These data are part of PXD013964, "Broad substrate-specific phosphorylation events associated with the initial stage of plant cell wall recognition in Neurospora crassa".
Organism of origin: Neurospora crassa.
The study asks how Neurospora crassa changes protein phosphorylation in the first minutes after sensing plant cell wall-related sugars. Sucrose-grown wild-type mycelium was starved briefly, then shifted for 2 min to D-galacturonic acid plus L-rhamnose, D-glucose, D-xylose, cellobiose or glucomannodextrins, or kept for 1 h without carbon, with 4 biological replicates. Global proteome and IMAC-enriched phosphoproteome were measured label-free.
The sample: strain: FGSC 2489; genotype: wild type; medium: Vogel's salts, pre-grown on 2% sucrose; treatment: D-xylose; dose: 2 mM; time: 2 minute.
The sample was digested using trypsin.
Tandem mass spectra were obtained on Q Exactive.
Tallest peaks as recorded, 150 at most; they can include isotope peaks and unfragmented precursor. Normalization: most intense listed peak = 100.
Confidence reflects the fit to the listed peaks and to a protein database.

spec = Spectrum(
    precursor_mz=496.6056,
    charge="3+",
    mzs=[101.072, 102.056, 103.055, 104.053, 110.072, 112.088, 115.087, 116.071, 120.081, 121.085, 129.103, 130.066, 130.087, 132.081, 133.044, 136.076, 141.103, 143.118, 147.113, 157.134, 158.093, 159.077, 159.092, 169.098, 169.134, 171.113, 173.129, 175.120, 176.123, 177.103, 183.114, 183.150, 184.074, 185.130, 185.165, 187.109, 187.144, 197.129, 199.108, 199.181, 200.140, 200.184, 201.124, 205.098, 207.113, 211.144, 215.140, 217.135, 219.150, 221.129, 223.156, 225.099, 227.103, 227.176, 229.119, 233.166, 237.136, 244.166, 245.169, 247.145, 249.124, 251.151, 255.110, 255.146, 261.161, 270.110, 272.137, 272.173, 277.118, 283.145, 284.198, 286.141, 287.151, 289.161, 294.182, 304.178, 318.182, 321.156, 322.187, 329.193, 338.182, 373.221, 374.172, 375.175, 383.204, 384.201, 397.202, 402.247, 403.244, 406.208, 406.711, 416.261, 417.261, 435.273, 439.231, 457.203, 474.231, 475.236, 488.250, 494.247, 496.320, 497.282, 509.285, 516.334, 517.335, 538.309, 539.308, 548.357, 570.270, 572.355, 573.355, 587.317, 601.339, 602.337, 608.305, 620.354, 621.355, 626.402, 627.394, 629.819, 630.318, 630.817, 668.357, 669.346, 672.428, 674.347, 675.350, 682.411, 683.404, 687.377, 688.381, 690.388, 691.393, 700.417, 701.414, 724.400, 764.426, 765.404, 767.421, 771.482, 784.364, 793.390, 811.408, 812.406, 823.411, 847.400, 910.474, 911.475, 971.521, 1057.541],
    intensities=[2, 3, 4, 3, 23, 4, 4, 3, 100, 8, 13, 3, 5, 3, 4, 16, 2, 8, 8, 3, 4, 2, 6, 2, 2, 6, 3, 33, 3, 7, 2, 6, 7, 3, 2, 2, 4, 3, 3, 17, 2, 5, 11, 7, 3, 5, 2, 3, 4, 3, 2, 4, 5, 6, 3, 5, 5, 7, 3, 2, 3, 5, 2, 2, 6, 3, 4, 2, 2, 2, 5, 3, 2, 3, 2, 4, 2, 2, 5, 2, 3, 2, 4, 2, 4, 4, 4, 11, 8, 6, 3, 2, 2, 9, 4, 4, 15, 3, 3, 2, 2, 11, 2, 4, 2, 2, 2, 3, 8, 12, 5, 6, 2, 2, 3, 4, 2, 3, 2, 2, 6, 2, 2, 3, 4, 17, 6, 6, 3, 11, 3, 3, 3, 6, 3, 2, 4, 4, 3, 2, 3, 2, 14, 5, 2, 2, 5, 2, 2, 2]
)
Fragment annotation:
120.081 Imm-F
175.120 y1
110.072 Imm-H
674.347 y6
474.231 y4
811.408 y7
121.085 Imm-F isotope
177.103 a2
205.098 b2
675.350 y6 isotope
406.208 y7^2
587.317 y5
284.198 internal GIL
812.406 y7 isotope
910.474 y8
112.088 Imm-R-17
158.093 y1-17
272.137 y2-18
397.202 y7-18^2
457.203 y4-17
384.201 internal FVH
475.236 y4 isotope
406.711 y7^2 isotope
338.182 internal HSI
176.123 y1 isotope
1057.541 y9
911.475 y8 isotope
793.390 y7-18
318.182 b3
Best candidate: FGILFVHSIPSDR
Reliability: 0.99
Other contenders: nothing close
Mods: none; Molecular formula: C70H106N18O18; Calculated mass: 1486.7932 Da; Precursor mass error: +1.2 ppm; Matched intensity: 38%; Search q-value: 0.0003; Source protein: Gamma-butyrobetaine dioxygenase (NCU12046, V5IKT0); Residues whose order the peaks leave open: F1-G2, P10-D12